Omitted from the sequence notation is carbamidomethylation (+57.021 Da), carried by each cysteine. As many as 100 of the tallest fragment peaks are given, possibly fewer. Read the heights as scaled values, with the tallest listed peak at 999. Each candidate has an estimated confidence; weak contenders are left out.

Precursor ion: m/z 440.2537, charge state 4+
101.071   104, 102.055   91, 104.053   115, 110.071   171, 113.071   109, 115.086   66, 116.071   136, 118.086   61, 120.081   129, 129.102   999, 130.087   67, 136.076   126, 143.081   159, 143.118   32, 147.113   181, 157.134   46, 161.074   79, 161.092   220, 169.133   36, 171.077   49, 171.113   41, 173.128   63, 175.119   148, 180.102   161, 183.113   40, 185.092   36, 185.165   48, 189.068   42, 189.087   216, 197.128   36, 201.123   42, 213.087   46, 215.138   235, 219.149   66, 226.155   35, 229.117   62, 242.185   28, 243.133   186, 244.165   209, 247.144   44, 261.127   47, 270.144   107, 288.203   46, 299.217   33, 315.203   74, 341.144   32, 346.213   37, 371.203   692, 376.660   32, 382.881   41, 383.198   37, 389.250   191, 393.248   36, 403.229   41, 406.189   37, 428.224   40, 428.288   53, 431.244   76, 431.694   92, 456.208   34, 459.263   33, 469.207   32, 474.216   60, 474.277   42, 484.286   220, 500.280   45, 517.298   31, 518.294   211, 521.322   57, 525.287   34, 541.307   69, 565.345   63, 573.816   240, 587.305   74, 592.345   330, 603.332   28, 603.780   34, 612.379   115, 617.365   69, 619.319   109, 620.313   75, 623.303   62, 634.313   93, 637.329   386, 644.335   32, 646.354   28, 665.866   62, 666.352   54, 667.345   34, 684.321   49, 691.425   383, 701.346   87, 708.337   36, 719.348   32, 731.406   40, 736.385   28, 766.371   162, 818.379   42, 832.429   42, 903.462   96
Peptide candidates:
- RVDIKPDQQIHLAPK [65%]
- RVDLKPDQQIHLAPK [35%]
I/L variants: identical fragment masses.
Labelled peaks (top candidate): y1 147.113; y2 244.165; y3 315.203; y4 428.288; y5 565.345; y9++ 525.287; y10++ 573.816; y10+++ 382.881; b3 371.203; b4 484.286; b5 612.379; b11++ 665.866; y1-H2O 129.102; y1-NH3 130.087; y2-H2O 226.155; y8-NH3++ 459.263; b2-NH3++ 120.081; b6-H2O 691.425; b6-H2O++ 346.213; int(PDQ) 341.144; int(PDQQ) 469.207; int(PDQQIH) 719.348; immonium Q 101.071; immonium H 110.071

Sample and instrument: The protein sample was treated with trypsin for digestion. How were the spectra acquired? On Orbitrap Exploris 480, using HCD.